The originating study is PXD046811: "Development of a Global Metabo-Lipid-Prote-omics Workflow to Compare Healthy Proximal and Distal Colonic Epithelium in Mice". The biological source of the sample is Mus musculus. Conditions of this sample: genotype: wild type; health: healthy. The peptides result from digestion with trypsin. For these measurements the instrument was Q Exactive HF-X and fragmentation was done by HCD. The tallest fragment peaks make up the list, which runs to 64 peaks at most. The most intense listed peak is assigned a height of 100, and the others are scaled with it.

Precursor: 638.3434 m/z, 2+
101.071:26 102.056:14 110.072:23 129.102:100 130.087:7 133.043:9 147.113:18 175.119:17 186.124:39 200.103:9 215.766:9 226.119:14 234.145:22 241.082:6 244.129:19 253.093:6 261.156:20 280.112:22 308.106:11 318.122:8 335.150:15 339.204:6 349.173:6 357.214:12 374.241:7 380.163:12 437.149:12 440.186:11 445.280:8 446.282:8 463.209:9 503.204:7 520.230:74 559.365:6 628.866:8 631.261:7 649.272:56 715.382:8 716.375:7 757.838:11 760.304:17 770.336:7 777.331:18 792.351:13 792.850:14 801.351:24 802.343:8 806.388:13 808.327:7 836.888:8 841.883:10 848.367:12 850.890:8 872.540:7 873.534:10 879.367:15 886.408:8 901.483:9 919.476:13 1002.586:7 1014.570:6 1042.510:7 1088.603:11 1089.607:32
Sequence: DKILGATIDN(deam)SK (0.90)
PTMs: deamidation on N10
Elemental formula: C54H94N14O21
Intensity explained: 24%
Organism: Mus musculus
Precursor neutral mass: 1274.672 Da
Order not fixed by the main ion series: D1-K2, G5-D9
Fragment matches: 129.102 [y1-H2O]; 130.087 [y1-NH3]; 147.113 [y1]; 226.119 [b2-H2O]; 234.145 [y2]; 244.129 [b2]; 339.204 [b3-H2O]; 349.173 [y3]; 357.214 [b3]; 806.388 [y8]; 919.476 [y9]